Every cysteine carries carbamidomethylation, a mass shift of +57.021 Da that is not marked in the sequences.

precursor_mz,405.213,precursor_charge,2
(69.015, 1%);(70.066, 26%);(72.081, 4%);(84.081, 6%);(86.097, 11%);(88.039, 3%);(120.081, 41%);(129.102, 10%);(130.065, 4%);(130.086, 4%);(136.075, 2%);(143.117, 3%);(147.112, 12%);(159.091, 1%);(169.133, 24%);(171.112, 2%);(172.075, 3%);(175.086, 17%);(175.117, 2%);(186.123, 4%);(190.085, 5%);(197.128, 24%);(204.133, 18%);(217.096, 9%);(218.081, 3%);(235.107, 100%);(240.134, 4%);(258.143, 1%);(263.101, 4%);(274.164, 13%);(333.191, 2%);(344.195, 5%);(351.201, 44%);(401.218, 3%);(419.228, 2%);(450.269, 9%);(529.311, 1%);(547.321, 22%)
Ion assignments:
70.07 imm P
72.08 imm V
84.08 imm K-NH3
88.04 a1
120.08 imm F
129.10 y1-H2O
130.09 y1-NH3
147.11 y1
169.13 PV-CO internal
186.12 y2-H2O
197.13 PV internal
204.13 y2
235.11 a2
263.10 b2
274.16 y5²⁺
333.19 y3-H2O
344.20 FPV internal
351.20 y3
401.22 PVFG internal
450.27 y4
547.32 y5
Best candidate: DFPVFGK
ID confidence: firm
Chemical formula: C40H56N8O10; Matched intensity: 84%; Backbone bonds with an ion: 5 of 6; Source protein: Diphosphomevalonate decarboxylase (PTTT1_LOCUS6093, A0A8J9SP24); Residues: 264-270; Protein's organism: Phaeodactylum tricornutum

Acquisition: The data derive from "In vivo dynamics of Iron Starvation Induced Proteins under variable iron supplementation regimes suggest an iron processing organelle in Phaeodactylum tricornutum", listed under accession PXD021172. This sample is of Phaeodactylum tricornutum origin. Sample conditions: material: cells. Enzyme used for proteolysis: trypsin. Instrument of acquisition: Q Exactive Plus.